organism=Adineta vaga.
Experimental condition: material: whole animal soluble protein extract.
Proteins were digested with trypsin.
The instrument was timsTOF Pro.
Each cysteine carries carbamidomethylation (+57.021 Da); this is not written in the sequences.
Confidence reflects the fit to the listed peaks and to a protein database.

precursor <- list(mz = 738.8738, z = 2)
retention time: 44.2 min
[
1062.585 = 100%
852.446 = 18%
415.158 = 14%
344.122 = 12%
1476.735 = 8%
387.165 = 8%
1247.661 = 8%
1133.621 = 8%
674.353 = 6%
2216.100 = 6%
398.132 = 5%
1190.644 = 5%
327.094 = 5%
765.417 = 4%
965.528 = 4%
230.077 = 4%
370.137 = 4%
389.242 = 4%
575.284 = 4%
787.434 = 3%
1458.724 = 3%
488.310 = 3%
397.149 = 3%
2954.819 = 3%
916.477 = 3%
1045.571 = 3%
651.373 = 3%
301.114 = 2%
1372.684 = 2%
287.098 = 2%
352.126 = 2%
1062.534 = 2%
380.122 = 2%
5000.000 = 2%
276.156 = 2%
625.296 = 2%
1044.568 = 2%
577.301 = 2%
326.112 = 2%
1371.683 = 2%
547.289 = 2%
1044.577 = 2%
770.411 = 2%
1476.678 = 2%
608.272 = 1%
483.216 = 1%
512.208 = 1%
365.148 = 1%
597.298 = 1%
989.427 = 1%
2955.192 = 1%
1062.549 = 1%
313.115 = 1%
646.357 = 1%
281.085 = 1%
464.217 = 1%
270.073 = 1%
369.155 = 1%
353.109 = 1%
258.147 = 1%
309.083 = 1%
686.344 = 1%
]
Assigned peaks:
230.077,b2
258.147,y2-H2O
270.073,b3-NH3
276.156,y2
287.098,b3
301.114,internal DGGA
326.112,b4-H2O
327.094,b4-NH3
344.122,b4
365.148,internal SNY
387.165,a5
389.242,y3
397.149,b5-H2O
398.132,b5-NH3
415.158,b5
464.217,internal SNYV
488.310,y4
512.208,b6
575.284,internal PISNY
597.298,a7
608.272,b7-NH3
625.296,b7
651.373,y5
674.353,internal PISNYV
765.417,y6
852.446,y7
965.528,y8
989.427,b10
1044.568,y9-H2O
1045.571,y9-NH3
1062.585,y9
1133.621,y10
1190.644,y11
1247.661,y12
1476.735,precursor
Proposed peptides:
* NDGGAPISNYVIEK, high, 99%
Mods: none
Molecular formula: C64H101N17O23
Monoisotopic mass: 1475.7256 Da
Precursor mass error: +5.0 ppm
Bonds covered: 11 of 13
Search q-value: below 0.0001
Neutral mass: 1475.733 Da
Order not fixed by the main ion series: N1-D2, E13-K14